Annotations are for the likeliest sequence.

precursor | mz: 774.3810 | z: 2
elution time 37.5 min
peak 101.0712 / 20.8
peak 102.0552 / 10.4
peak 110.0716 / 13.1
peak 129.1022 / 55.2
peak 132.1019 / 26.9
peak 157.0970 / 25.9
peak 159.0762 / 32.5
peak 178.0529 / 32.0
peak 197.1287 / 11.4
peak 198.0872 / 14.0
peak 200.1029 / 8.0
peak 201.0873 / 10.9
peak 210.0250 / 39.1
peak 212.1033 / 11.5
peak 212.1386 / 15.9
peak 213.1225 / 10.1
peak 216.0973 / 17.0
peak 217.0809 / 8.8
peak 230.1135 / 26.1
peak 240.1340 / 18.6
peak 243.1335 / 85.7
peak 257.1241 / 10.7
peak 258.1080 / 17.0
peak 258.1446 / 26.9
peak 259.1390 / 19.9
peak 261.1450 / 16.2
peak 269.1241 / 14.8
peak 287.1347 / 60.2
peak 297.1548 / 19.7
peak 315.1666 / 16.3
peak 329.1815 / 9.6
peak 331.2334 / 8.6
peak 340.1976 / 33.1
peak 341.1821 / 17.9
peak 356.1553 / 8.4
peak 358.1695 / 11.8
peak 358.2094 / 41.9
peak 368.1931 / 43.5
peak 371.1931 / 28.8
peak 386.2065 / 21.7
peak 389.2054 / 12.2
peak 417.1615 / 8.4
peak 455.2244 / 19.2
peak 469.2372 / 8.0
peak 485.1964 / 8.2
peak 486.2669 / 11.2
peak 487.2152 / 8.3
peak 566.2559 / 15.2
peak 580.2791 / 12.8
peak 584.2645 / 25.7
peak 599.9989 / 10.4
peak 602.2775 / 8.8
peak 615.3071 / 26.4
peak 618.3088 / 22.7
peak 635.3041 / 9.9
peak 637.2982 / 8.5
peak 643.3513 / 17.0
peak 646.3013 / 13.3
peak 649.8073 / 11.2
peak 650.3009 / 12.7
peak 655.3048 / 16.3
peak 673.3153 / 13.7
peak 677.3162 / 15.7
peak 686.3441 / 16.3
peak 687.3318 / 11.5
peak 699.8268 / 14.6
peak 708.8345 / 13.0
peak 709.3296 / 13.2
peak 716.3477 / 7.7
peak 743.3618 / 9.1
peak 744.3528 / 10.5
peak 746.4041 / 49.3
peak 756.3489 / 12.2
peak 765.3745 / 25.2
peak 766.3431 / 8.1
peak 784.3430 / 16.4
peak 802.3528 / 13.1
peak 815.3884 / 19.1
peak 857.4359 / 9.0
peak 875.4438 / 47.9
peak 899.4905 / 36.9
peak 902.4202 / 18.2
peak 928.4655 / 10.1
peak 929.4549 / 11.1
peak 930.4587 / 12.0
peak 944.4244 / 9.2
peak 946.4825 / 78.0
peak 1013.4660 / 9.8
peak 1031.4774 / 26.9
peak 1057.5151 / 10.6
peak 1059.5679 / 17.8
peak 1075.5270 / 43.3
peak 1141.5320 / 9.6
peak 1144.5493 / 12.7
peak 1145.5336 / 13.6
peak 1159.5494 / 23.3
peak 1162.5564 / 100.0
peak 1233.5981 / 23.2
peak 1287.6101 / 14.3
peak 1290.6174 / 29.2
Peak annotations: 132.1019 y1 +L | 261.1450 y2 +E | 389.2054 y3 +Q | 618.3088 y6 +TGA | 746.4041 y7 +K | 875.4438 y8 +E | 946.4825 y9 +A | 1075.5270 y10 +E | 1162.5564 y11 +S | 1233.5981 y12 +A | 1290.6174 y13 +G | 157.0970 b2 +VG | 258.1446 b3 +T | 315.1666 b4 +G | 386.2065 b5 +A | 602.2775 b7 +SE | 673.3153 b8 +A | 802.3528 b9 +E | 930.4587 b10 +K | 1159.5494 b13 +TGA | 580.2791 b13++ | 1287.6101 b14 +Q | 708.8345 b15++ +E | 243.1335 y2-H2O | 371.1931 y3-H2O | 857.4359 y8-H2O | 928.4655 y9-H2O | 929.4549 y9-NH3 | 1057.5151 y10-H2O | 1144.5493 y11-H2O | 1145.5336 y11-NH3 | 637.2982 y13-NH3++ | 687.3318 y14-H2O++ | 240.1340 b3-H2O | 297.1548 b4-H2O | 368.1931 b5-H2O | 455.2244 b6-H2O | 584.2645 b7-H2O | 655.3048 b8-H2O | 784.3430 b9-H2O | 635.3041 b14-H2O++ | 699.8268 b15-H2O++ | 129.1022 a2 | 358.2094 a5 | 765.3745 prec-H2O++ | 159.0762 int(GT) | 198.0872 int(GTG-H2O) | 200.1029 int(AQ) | 201.0873 int(EA) | 212.1033 int(TGA-H2O) | 216.0973 int(GTG) | 217.0809 int(SE) | 230.1135 int(TGA) | 257.1241 int(GAQ) | 258.1080 int(QE) | 287.1347 int(GTGA) | 329.1815 int(AEK) | 358.1695 int(TGAQ) | 417.1615 int(SEAE) | 101.0712 imm Q | 102.0552 imm E | 709.3296 b15++ isotope
Top hit: VGTGASEAEKTGAQEL
Confidence in the match: 0.99
Next best: none
Modified residues: none | Calculated monoisotopic mass: 1546.7475 Da | Precursor error: -0.0 ppm | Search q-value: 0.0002 | From protein: Gelsolin (GSN, P06396) | Protein positions: 606-621 | Precursor neutral mass: 1546.747 Da | Residues whose order the peaks leave open: V1-G2, T11-A13

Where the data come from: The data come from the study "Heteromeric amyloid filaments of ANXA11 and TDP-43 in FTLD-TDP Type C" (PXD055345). Source species: Homo sapiens. Recorded for this sample: material: prefrontal cortex, sarkosyl-insoluble filament extract; clinical group: FTLD-TDP type C; extract: sarkosyl-insoluble, chymotrypsin digest; fraction: 1. Enzyme used for proteolysis: chymotrypsin. Spectra from Q Exactive Plus, fragmentation method HCD.